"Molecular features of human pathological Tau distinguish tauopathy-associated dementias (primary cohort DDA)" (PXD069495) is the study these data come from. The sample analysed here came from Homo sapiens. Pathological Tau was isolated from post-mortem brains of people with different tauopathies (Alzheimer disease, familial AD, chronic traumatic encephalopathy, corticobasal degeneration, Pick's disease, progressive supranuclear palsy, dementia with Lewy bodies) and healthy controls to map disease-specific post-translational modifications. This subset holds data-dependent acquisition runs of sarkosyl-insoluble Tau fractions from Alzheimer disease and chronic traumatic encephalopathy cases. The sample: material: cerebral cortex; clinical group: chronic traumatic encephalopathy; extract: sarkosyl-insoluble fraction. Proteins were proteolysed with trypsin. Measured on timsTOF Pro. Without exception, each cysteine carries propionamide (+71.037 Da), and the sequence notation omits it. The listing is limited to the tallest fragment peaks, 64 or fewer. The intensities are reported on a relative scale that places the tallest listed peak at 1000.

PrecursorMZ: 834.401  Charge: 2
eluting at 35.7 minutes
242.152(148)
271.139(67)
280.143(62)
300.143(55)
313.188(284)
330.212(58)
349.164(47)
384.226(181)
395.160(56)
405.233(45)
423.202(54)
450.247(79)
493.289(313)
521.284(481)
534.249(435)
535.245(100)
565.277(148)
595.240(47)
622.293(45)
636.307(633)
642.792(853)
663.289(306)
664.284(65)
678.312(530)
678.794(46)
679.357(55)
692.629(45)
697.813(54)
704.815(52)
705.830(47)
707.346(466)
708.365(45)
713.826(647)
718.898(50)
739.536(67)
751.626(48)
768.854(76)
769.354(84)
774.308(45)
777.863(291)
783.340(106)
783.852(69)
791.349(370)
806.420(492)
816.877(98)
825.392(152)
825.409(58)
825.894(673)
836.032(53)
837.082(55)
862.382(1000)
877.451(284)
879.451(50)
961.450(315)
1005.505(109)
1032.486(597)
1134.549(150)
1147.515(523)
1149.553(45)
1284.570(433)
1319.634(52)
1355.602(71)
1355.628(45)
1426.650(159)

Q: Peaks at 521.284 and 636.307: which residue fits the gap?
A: gap=115.023; residue=aspartate (D); residue mass=115.027

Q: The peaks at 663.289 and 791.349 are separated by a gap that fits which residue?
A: A difference of 128.060 is observed; it matches glutamine (Q), residue mass 128.059.

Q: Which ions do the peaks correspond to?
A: {"349.164": "y2 +CR", "534.249": "y4 +GQ", "663.289": "y5 +E", "791.349": "y6 +Q", "862.382": "y7 +A", "961.450": "y8 +V", "1032.486": "y9 +A", "1147.515": "y10 +D", "1284.570": "y11 +H", "642.792": "y11++", "1355.602": "y12 +A", "678.312": "y12++", "1426.650": "y13 +A", "713.826": "y13++", "777.863": "y14++ +Q", "242.152": "b2 +IQ", "313.188": "b3 +A", "384.226": "b4 +A", "521.284": "b5 +H", "636.307": "b6 +D", "707.346": "b7 +A", "806.420": "b8 +V", "877.451": "b9 +A", "1005.505": "b10 +Q", "1134.549": "b11 +E", "1319.634": "b13 +GQ", "774.308": "y6-NH3", "704.815": "y13-H2O++", "768.854": "y14-H2O++", "769.354": "y14-NH3++", "493.289": "a5", "679.357": "a7", "825.392": "parent-H2O++", "825.894": "parent-NH3++", "271.139": "internal QAA", "423.202": "internal HDAV"}

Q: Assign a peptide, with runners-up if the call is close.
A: IQAAHDAVAQEGQCR
ID confidence: 99%

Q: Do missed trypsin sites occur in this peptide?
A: Count: 0.